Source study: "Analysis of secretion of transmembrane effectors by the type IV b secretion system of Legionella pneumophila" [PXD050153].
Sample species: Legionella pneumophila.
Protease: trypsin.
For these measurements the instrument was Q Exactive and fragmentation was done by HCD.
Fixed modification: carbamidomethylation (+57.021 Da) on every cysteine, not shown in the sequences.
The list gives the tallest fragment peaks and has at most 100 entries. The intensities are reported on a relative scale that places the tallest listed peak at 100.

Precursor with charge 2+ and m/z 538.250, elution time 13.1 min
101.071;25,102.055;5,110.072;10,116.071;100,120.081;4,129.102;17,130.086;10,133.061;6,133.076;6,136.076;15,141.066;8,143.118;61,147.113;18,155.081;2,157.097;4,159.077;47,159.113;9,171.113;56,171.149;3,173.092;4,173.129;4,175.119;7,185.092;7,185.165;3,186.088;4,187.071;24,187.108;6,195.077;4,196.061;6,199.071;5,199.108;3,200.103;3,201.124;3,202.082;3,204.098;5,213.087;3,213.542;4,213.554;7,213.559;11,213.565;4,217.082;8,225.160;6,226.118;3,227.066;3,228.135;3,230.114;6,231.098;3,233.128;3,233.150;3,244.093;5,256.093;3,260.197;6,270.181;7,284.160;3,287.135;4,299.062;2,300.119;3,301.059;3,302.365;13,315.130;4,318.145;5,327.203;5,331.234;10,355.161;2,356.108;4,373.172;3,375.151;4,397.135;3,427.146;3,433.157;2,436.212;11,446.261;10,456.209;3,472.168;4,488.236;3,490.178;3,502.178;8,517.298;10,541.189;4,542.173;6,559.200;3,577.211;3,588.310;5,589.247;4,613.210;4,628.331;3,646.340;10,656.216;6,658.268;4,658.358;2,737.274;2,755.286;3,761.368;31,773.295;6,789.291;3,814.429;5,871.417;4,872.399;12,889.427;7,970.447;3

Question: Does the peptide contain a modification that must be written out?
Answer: The answer is no.

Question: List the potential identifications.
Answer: DAQDEADAIK
Confidence: high
Lower-ranked matches: none found

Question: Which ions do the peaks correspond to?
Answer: {"imm Q": 101.07, "imm E": 102.06, "y(1)-H2O+": 129.10, "y(1)-NH3+": 130.09, "y(1)+": 147.11, "a(2)+": 159.08, "b(2)+": 187.07, "y(2)+": 260.20, "a(3)+": 287.14, "b(3)+": 315.13, "y(3)+": 331.23, "y(8)-H2O++": 436.21, "y(4)+": 446.26, "y(5)+": 517.30, "b(5)-H2O+": 541.19, "b(5)-NH3+": 542.17, "b(5)+": 559.20, "b(6)-NH3+": 613.21, "y(6)-H2O+": 628.33, "y(6)+": 646.34, "y(7)+": 761.37, "y(8)-H2O+": 871.42, "y(8)-NH3+": 872.40, "y(8)+": 889.43}

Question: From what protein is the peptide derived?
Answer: 30S ribosomal protein S1 (rpsA, A0A0C9PEH3), residues 523 to 532 (not unique: other genes encoding it, 1).

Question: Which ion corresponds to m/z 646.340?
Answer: The signal at m/z 646.340 is annotated y(6)+: the last 6 residues (EADAIK), charge 1+.

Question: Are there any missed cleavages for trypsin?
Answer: The peptide contains none.

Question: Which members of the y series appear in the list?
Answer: y1, y2, y3, y4, y5, y6, y7 and y8.